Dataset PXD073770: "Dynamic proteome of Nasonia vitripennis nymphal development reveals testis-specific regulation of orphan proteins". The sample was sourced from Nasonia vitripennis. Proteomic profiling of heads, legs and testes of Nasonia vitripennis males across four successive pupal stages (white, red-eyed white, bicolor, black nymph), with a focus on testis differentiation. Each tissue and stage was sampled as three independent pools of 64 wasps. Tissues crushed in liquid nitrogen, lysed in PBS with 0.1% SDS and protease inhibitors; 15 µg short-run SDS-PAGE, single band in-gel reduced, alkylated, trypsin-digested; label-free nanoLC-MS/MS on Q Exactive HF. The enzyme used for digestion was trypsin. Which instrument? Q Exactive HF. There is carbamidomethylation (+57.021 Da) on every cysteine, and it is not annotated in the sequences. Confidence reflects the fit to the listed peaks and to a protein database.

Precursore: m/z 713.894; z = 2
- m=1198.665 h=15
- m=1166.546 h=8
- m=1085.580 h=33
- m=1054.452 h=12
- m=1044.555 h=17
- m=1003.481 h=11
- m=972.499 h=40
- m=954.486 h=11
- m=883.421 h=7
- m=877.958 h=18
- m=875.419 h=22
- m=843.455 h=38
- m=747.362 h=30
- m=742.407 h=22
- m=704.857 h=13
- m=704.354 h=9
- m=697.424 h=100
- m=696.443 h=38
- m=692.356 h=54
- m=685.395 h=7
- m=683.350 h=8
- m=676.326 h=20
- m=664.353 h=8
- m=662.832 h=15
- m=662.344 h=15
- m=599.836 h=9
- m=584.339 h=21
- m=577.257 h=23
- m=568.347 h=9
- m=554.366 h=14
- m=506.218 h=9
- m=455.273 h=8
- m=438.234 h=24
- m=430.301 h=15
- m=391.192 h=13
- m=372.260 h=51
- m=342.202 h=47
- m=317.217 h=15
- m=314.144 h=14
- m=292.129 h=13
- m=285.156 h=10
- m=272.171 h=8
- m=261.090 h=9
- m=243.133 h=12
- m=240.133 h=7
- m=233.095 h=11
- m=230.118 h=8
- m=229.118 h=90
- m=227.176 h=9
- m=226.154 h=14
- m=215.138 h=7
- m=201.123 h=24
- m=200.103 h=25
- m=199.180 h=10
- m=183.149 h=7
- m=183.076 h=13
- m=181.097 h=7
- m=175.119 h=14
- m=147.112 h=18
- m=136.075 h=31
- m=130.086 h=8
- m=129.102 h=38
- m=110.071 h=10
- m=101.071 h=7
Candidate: VEILETGTPDPKK
Confidence in the match: high, 99%
Lower-ranked matches: none close
Modified residues: none
Cleavages seen: 7 of 12
Observed mass: 1425.773 Da
Order not shown by the fragments: E5-G7, T8-D10, P11-K12
Ions assigned:
ion	m/z
y1-H2O	129.102
y1-NH3	130.086
y1	147.112
a2	201.123
b2	229.118
b3	342.202
y3	372.260
int. PDPK	438.234
y11^2	599.836
y12^2	664.353
y6	685.395
y9-H2O	954.486
y9	972.499
y10	1085.580
y11	1198.665